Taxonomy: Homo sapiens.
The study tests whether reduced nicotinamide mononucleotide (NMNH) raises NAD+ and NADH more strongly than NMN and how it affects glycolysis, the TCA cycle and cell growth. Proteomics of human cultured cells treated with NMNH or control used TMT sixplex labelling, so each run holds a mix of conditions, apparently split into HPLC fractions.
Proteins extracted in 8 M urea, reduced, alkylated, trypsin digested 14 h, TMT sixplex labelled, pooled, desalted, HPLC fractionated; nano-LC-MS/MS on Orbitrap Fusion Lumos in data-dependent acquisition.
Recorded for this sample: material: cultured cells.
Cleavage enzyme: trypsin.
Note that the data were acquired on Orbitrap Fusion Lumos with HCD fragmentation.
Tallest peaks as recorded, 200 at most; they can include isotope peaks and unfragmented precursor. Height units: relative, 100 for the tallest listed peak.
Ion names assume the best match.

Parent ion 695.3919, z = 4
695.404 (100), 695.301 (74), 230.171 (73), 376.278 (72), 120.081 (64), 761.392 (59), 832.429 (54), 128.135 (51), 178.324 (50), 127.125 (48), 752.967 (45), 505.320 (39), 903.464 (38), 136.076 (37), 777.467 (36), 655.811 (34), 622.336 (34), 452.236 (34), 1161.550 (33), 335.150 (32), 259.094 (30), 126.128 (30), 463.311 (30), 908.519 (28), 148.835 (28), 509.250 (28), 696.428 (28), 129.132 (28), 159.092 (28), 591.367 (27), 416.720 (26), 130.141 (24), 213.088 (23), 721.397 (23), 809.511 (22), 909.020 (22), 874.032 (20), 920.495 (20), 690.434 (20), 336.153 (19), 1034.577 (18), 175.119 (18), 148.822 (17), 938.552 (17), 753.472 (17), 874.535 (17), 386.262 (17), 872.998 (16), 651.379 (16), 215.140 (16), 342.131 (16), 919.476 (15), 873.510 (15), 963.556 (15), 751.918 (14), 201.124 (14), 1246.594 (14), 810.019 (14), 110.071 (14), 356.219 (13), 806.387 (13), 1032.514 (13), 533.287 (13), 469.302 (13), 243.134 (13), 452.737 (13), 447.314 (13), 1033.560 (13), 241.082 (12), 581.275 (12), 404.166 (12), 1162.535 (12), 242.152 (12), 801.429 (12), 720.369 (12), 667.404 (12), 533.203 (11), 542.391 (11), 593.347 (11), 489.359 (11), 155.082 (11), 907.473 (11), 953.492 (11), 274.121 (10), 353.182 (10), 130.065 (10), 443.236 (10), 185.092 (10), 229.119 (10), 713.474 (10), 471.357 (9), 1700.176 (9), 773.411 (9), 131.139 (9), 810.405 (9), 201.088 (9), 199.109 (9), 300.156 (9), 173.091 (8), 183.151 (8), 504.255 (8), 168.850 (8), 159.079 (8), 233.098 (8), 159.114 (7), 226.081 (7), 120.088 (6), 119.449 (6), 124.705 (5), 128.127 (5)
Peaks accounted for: 463.311 y2 +K[TMT6plex]S, 591.367 y3 +Q, 690.434 y4 +V, 777.467 y5 +S, 963.556 y6 +W, 1034.577 y7 +A, 752.967 y9(2+) +IK[TMT6plex], 809.511 y10(2+) +I, 874.032 y11(2+) +E, 938.552 y12(2+) +E, 533.287 b3 +[TMT6plex]-DST, 761.392 b5 +LD, 832.429 b6 +A, 903.464 b7 +A, 1032.514 b8 +E, 1161.550 b9 +E, 872.998 b12(2+) +IIK[TMT6plex], 908.519 b13(2+) +A, 300.156 internal LDA, 356.219 internal EII, 542.391 internal IK[TMT6plex]A, 713.474 internal EIIK[TMT6plex], 159.092 Imm-W, 230.171 intact tag, 126.128 reporter, 127.125 reporter, 128.127 reporter, 128.135 reporter, 129.132 reporter, 130.141 reporter, 131.139 reporter, 753.472 y9(2+) iso1, 810.019 y10(2+) iso1, 874.535 y11(2+) iso1, 909.020 b13(2+) iso1
Best hit: [TMT6plex]-DSTLDAAEEIIK[TMT6plex]AWSVQK[TMT6plex]S
Match confidence: 99%
Other candidates: nothing close
Modifications: a TMT 6/10/11-plex tag on the N-terminus, a TMT 6/10/11-plex tag on K12 and a TMT 6/10/11-plex tag on K18 | Precursor mass error: -1.2 ppm | Matched intensity: 39% | Source protein: Kynurenine--oxoglutarate transaminase 3 (KYAT3, Q6YP21) | Precursor neutral mass: 2777.538 Da